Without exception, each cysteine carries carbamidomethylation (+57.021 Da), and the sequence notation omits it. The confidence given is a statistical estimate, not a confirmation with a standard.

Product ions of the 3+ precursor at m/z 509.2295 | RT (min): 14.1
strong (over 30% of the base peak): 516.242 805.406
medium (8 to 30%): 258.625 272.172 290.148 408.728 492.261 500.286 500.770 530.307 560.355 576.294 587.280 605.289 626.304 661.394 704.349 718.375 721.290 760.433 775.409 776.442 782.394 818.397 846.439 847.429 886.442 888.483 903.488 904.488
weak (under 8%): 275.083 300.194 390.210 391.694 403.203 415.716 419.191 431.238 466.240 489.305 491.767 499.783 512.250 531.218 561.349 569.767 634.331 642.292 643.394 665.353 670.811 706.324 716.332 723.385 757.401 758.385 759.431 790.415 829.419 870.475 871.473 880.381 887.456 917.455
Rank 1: NCIDHGLEAPEDR - almost certain
Formula: C61H96N20O24S; Bond coverage: 11 of 12; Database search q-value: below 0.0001; Species: Myxococcus xanthus; Precursor neutral mass: 1524.667 Da; Order taken from the database: D12-R13
Annotation: 258.625 is y4^2+ | 275.083 is b2 | 290.148 is y2 | 419.191 is y3 | 512.250 is y9^2+ | 516.242 is y4 | 569.767 is y10^2+ | 587.280 is y5 | 626.304 is y11^2+ | 706.324 is y12^2+ | 716.332 is y6 | 829.419 is y7 | 886.442 is y8

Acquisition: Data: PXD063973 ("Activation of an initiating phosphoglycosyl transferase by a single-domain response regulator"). Source species: Myxococcus xanthus DK 1622. Recorded for this sample: strain: DK1622 background; material: cells. The proteins had been digested by trypsin. Setup: Orbitrap Exploris 480, HCD.